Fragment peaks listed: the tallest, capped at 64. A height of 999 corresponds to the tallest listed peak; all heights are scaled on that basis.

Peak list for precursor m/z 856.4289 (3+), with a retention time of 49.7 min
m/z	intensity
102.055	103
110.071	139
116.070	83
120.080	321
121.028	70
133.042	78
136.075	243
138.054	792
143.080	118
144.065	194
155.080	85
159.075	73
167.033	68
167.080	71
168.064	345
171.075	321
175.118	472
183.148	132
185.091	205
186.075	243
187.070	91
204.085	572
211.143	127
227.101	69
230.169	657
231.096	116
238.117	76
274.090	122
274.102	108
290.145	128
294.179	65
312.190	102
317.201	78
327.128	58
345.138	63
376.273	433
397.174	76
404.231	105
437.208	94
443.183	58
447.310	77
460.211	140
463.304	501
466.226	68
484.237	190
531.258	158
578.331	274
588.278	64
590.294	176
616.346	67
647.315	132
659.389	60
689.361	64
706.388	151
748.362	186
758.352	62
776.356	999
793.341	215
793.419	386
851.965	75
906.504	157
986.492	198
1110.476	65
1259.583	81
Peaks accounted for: 376.27 [y1], 463.30 [y2], 578.33 [y3], 706.39 [y4], 793.42 [y5], 906.50 [y6], 317.20 [b1], 404.23 [b2], 590.29 [b4], 647.32 [b5], 776.36 [b6], 986.49 [b8], 1259.58 [b11], 689.36 [y4-NH3], 758.35 [b6-H2O], 748.36 [a6], 274.10 [internal SGE], 294.18 [internal PLT-H2O], 312.19 [internal PLT], 345.14 [internal TGDA], 484.24 [internal PLTGD], 102.06 [imm E], 230.17 [whole tag]
First choice: (tmt)-SSGEGEPLTGDATTELSQDSK(tmt)
P(correct): 0.99
Mods: a TMT 6/10/11-plex tag on the N-terminus and a TMT 6/10/11-plex tag on K21
Molecular formula: C100[13C]8H177N25[15N]2O44
Matched intensity: 44%
Cleavages seen: 13 of 20
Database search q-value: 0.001
Protein match: Collagen alpha-1(XII) chain (COL12A1, Q99715)
Residues: 980-1000
Organism: Homo sapiens
Measured neutral mass: 2566.265 Da
Peptide ends: one end was not made by the enzyme
Residues the ladder does not order: G3-E4, P7-L8, T9-D11, A12-E15

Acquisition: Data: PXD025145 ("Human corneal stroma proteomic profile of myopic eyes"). The sample material stems from Homo sapiens. The sample: run type: fraction series; material: corneal stroma tissue (surgical lenticule); clinical group: myopia; tmt channels: low myopia (3 pools) and high myopia (3 pools); fraction: fraction 2. The digest was prepared with trypsin. Acquired on Q Exactive with HCD.